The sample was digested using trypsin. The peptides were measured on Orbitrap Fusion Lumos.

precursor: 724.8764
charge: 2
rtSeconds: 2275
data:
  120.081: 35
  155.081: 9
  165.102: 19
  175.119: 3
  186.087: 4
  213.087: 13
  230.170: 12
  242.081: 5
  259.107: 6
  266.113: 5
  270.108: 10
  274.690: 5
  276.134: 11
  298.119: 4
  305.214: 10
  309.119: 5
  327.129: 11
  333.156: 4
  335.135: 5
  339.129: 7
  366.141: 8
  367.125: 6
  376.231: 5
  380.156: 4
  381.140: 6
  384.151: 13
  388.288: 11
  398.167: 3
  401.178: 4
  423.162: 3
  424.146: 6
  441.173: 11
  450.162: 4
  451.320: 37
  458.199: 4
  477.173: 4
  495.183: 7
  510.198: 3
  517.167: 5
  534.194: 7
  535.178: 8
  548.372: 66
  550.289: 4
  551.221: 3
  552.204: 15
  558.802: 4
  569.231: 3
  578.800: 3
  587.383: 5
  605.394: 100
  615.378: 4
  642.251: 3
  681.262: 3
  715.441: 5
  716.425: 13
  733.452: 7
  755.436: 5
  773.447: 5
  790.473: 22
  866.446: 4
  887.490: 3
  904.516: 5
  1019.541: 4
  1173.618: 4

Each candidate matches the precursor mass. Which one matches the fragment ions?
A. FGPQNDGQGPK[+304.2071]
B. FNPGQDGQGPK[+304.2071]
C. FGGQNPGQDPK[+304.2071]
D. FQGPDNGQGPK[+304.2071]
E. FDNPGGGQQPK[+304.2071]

D, that is, FQGPDNGQGPK[+304.2071]. The number of matched b and y ions is 6 for A, 5 for B, 2 for C, 11 for D and 2 for E.

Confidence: 99%
Interpreted peaks: 605.39: y3, 548.37: y2, 451.32: y1, 120.08: immonium F, 790.47: y5, 384.15: internal GPDN, 716.43: y4-NH3, 213.09: internal PD, 327.13: internal PDN, 276.13: b2, 305.21: cleaved tag, 270.11: internal GPD, 155.08: internal GP, 733.45: y4, 259.11: b2-NH3, 715.44: y4-H2O, 904.52: y6, 587.38: y3-H2O, 773.45: y5-NH3, 333.16: b3, 1173.62: y9, 558.80: y8++, 186.09: internal QG, 1019.54: y7, 550.29: y8-NH3++, 642.25: b6-NH3, 578.80: y9-NH3++, 569.23: internal PDNGQG, 887.49: y6-NH3, 398.17: internal QGPD